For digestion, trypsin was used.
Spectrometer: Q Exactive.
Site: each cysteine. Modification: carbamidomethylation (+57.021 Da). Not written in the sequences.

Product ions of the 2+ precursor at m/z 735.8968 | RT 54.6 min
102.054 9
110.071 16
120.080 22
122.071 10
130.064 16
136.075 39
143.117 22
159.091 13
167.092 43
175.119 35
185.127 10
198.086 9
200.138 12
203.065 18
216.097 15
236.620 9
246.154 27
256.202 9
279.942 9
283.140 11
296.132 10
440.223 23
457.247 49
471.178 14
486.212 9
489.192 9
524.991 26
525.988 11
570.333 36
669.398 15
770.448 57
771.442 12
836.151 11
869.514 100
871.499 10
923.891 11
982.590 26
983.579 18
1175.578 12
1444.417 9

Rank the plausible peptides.
  SDANTIVTVLPGQR: secure

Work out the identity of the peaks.
175.119 [y1], 457.247 [y4], 570.333 [y5], 669.398 [y6], 770.448 [y7], 869.514 [y8], 982.590 [y9], 203.065 [b2], 489.192 [b5], 440.223 [y4-NH3], 471.178 [b5-H2O], 198.086 [internal-NT-H2O], 216.097 [internal-NT], 283.140 [internal-PGQ]

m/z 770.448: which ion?
m/z 770.448 represents y7, namely the last 7 residues (TVLPGQR), charge 1+.

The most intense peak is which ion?
The signal at m/z 869.514 is annotated y8: the last 8 residues (VTVLPGQR), charge 1+.

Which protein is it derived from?
Tyrosine--tRNA ligase (tyrS, A0A0K2GCB0), residues 373 to 386.